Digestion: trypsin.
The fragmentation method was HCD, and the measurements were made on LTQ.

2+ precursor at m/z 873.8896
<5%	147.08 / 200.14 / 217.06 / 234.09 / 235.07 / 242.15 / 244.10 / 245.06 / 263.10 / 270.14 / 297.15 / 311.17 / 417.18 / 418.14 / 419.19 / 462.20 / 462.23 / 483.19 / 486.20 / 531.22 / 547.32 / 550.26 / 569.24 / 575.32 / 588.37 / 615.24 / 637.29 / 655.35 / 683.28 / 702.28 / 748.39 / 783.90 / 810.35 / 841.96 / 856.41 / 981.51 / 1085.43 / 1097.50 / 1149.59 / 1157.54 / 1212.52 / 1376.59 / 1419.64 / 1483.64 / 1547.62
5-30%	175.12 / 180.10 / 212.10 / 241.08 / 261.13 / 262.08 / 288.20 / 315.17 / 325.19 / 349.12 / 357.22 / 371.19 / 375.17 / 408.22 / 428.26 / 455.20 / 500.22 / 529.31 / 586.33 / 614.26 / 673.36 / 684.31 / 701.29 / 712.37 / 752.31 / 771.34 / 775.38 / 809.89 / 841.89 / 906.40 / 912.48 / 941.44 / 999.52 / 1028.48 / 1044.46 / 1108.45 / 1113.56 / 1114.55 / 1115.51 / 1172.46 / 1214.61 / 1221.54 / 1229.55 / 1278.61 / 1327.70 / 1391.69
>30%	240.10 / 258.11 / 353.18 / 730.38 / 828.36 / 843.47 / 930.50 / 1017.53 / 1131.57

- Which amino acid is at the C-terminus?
  The residue is arginine (R).

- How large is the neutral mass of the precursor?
  From (m/z − 1.00728) × 2 we get 1745.765 Da.

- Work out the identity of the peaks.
  175.12: y1 | 288.20: y2 | 455.20: y3 | 684.31: y6 | 771.34: y7 | 828.36: y8 | 941.44: y9 | 1028.48: y10 | 1115.51: y11 | 1229.55: y12 | 1376.59: y13 | 258.11: b2 | 371.19: b3 | 1221.54: b12 | 357.22: y3-H3PO4 | 428.26: y4-H3PO4 | 529.31: y5-H3PO4 | 586.33: y6-H3PO4 | 673.36: y7-H3PO4 | 730.38: y8-H3PO4 | 810.35: y8-H2O | 843.47: y9-H3PO4 | 930.50: y10-H3PO4 | 1017.53: y11-H3PO4 | 1097.50: y11-H2O | 1131.57: y12-H3PO4 | 1212.52: y12-NH3 | 1278.61: y13-H3PO4 | 1391.69: y14-H3PO4 | 240.10: b2-H2O | 241.08: b2-NH3 | 353.18: b3-H2O | 500.22: b4-H2O | 614.26: b5-H2O | 615.24: b5-NH3 | 701.29: b6-H2O | 1157.54: b12-CH4SO | 841.89: p-CH4SO++ | 234.09: internal-M[Oxidation]N-CO | 242.15: internal-QL | 261.13: internal-LM[Oxidation] | 262.08: internal-M[Oxidation]N | 315.17: internal-LGSG | 349.12: internal-M[Oxidation]NS | 375.17: internal-LM[Oxidation]N | 462.20: internal-LM[Oxidation]NS

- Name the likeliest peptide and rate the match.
  EQLM[Oxidation]NSSLGSGTAS[Phospho]LR
Estimated probability: 99%

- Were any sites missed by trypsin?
  Zero missed sites.

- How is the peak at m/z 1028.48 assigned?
  At m/z 1028.48: y10, corresponding to the last 10 residues (SLGSGTASLR), charge 1+.

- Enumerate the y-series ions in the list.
  y1, y2, y3, y6, y7, y8, y9, y10, y11, y12 and y13.